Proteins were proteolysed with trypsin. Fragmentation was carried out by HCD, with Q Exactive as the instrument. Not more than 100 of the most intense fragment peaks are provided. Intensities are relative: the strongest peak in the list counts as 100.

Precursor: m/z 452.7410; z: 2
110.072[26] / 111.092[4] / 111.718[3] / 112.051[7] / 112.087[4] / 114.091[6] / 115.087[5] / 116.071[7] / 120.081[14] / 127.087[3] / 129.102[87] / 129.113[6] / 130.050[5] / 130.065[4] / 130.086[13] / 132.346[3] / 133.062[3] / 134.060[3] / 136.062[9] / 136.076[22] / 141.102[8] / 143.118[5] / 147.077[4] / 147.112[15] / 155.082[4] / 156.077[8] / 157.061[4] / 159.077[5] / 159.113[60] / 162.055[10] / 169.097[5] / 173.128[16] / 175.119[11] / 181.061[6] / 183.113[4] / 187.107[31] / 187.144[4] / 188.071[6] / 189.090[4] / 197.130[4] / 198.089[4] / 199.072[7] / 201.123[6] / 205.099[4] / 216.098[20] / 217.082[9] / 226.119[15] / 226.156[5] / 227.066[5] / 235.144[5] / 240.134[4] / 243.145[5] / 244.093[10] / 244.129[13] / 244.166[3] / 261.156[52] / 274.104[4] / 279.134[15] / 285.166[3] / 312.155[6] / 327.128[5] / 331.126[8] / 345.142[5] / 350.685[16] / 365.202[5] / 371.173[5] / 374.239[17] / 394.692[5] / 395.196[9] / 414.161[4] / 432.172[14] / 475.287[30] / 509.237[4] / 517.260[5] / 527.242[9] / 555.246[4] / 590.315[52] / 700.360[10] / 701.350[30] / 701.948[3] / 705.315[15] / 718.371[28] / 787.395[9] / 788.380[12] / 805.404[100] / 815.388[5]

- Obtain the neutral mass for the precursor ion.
  From (m/z − 1.00728) × 2 we get 903.467 Da.

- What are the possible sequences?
  VSQDTLNK
Est. probability: 99%

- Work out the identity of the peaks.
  {"147.112": "y1+", "261.156": "y2+", "374.239": "y3+", "475.287": "y4+", "590.315": "y5+", "718.371": "y6+", "805.404": "y7+", "187.107": "b2+", "129.102": "y1-H2O+", "130.086": "y1-NH3+", "243.145": "y2-H2O+", "244.129": "y2-NH3+", "700.360": "y6-H2O+", "701.350": "y6-NH3+", "350.685": "y6-H2O++", "787.395": "y7-H2O+", "788.380": "y7-NH3+", "394.692": "y7-NH3++", "169.097": "b2-H2O+", "159.113": "a2+", "198.089": "internal SQ-H2O", "199.072": "internal DT-H2O", "216.098": "internal SQ", "217.082": "internal DT", "244.093": "internal QD", "327.128": "internal QDT-H2O", "331.126": "internal SQD", "345.142": "internal QDT", "432.172": "internal SQDT"}

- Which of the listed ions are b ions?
  b2.

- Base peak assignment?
  The peak at m/z 805.404 is the ion y7+, which here means the last 7 residues (SQDTLNK), charge 1+.

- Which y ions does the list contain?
  y1, y2, y3, y4, y5, y6 and y7.

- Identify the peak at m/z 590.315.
  m/z 590.315 represents y5+, namely the last 5 residues (DTLNK), charge 1+.